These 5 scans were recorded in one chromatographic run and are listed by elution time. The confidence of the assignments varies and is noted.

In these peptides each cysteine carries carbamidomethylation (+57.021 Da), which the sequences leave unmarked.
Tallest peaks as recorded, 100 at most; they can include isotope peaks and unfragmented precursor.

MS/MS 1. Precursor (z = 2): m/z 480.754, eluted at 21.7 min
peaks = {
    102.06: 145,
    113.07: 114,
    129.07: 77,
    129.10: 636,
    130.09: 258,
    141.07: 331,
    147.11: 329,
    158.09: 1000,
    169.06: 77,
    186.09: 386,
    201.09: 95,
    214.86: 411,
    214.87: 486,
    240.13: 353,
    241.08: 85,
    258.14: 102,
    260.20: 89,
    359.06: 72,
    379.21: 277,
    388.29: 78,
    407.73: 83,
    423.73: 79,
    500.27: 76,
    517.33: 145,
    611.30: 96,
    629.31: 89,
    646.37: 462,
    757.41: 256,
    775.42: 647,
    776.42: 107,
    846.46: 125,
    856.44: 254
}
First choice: unknown

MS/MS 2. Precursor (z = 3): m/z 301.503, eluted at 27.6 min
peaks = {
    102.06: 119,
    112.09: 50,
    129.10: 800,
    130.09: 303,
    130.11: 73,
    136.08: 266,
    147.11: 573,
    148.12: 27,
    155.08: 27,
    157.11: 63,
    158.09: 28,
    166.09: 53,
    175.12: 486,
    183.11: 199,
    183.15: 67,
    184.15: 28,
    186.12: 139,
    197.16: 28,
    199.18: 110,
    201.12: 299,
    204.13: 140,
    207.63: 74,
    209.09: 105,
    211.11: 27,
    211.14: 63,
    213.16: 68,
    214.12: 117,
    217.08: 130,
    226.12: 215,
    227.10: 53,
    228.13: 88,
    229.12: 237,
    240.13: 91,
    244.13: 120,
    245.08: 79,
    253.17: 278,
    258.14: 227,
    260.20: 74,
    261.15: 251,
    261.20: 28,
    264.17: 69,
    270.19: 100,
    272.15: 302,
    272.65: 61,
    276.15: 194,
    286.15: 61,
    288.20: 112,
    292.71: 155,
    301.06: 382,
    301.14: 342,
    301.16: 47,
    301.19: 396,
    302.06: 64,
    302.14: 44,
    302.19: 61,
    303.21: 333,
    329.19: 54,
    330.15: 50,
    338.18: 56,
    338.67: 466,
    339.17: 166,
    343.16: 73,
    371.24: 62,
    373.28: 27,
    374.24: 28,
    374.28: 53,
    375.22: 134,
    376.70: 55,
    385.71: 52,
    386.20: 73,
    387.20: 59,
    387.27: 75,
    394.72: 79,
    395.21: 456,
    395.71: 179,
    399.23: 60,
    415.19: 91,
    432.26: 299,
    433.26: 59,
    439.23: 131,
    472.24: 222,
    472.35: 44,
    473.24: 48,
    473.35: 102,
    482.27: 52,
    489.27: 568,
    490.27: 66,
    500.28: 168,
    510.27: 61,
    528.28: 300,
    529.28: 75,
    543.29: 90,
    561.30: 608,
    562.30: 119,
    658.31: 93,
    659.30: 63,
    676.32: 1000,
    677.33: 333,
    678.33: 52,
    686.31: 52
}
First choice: ILDEEKR (prob. 98%)
Protein: Acetylornithine aminotransferase (argD, B9LA66)
Explained peaks: 175.12 [y1], 303.21 [y2], 432.26 [y3], 561.30 [y4], 676.32 [y5], 338.67 [y5^2+], 395.21 [y6^2+], 157.11 [y1-H2O], 158.09 [y1-NH3], 207.63 [y3-H2O^2+], 543.29 [y4-H2O], 272.15 [y4-H2O^2+], 658.31 [y5-H2O], 659.30 [y5-NH3], 330.15 [y5-NH3^2+], 386.20 [y6-H2O^2+], 199.18 [a2], 102.06 [E immonium], 112.09 [R-NH3 immonium], 272.65 [y4-H2O^2+ isotope], 339.17 [y5^2+ isotope], 395.71 [y6^2+ isotope], 433.26 [y3 isotope], 562.30 [y4 isotope], 677.33 [y5 isotope], 678.33 [y5 2nd isotope]

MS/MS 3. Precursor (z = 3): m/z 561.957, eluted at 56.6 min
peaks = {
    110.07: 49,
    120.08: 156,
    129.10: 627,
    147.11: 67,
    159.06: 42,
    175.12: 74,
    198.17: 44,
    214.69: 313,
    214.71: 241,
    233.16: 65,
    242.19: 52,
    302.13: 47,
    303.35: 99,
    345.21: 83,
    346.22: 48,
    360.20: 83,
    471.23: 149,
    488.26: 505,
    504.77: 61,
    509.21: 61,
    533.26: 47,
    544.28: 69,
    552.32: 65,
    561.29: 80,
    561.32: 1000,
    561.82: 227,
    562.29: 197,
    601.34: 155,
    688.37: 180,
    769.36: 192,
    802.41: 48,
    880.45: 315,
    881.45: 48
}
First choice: FIAHNGEINSIQANR (prob. 99%)
Protein: glutamate synthase (NADPH) (NAMH_1569, B9L6G9)
Explained peaks: 175.12 [y1], 360.20 [y3], 488.26 [y4], 601.34 [y5], 688.37 [y6], 802.41 [y7], 769.36 [b7], 471.23 [y4-NH3], 533.26 [b10-H2O^2+], 233.16 [a2], 110.07 [H immonium], 120.08 [F immonium]

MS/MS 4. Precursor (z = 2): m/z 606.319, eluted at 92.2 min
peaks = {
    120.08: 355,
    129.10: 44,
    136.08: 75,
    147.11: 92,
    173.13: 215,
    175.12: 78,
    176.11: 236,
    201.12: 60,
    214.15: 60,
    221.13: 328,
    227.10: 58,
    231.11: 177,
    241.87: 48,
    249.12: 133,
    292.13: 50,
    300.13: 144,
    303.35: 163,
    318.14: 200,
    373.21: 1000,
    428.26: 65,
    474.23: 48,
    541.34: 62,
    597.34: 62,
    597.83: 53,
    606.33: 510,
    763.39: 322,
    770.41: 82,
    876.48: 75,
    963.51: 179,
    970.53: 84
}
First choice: FTSIGAYVPEK (prob. 95%)
Protein: Beta-ketoacyl-[acyl-carrier-protein] synthase III (fabH, B9L887)
Explained peaks: 147.11 [y1], 373.21 [y3], 763.39 [y7], 876.48 [y8], 963.51 [y9], 249.12 [b2], 129.10 [y1-H2O], 231.11 [b2-H2O], 318.14 [b3-H2O], 221.13 [a2], 173.13 [int. SI-CO], 201.12 [int. SI], 227.10 [int. PE], 292.13 [int. GAY], 120.08 [F immonium], 136.08 [Y immonium]

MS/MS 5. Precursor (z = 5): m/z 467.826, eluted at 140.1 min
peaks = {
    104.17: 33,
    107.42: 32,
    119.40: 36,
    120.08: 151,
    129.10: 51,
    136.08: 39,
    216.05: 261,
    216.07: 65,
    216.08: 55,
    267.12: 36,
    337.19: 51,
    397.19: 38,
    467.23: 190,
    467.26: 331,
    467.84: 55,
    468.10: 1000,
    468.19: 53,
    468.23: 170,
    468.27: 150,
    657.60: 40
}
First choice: no confident match

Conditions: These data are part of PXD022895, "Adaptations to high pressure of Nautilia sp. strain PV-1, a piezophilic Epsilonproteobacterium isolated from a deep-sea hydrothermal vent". Sample organism: Nautilia sp. PV-1. Sample conditions: strain: PV-1; material: cells; genome: NZ_CP026530. Protease for the digest: trypsin. The mass spectrometer used for acquisition was Q Exactive HF.